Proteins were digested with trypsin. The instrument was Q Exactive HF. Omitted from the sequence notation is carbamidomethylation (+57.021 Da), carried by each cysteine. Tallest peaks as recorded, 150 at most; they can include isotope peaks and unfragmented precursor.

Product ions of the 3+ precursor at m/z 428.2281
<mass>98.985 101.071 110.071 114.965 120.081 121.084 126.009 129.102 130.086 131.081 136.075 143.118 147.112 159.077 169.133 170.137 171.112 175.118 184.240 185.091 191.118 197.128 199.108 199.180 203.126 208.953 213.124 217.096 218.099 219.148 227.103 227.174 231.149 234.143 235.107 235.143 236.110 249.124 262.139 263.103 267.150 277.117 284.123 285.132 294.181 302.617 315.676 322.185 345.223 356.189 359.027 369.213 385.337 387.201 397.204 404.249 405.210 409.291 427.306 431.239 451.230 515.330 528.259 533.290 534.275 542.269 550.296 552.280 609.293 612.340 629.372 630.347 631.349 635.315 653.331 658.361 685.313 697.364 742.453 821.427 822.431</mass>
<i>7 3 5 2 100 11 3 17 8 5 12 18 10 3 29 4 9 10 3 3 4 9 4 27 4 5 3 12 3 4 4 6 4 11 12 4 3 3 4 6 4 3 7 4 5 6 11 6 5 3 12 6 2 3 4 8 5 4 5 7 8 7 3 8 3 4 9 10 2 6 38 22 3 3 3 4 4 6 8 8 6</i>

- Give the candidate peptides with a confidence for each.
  {"KFEFTPEGISK": "99%"}

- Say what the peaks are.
  147.112 y1 | 234.143 y2 | 404.249 y4 | 533.290 y5 | 267.150 y5(2+) | 630.347 y6 | 315.676 y6(2+) | 405.210 b3 | 552.280 b4 | 653.331 b5 | 129.102 y1-18 | 130.086 y1-17 | 612.340 y6-18 | 387.201 b3-18 | 534.275 b4-18 | 635.315 b5-18 | 284.123 internal-PEG | 397.204 internal-PEGI | 120.081 immonium F | 121.084 immonium F 13C | 631.349 y6 13C
Likely co-fragmented peptide: LLNGLAVR, charge 2, m/z 428.27; its peaks: 175.118 y1 | 227.174 b2 | 345.223 y3 | 515.330 y5 | 629.372 y6 | 742.453 y7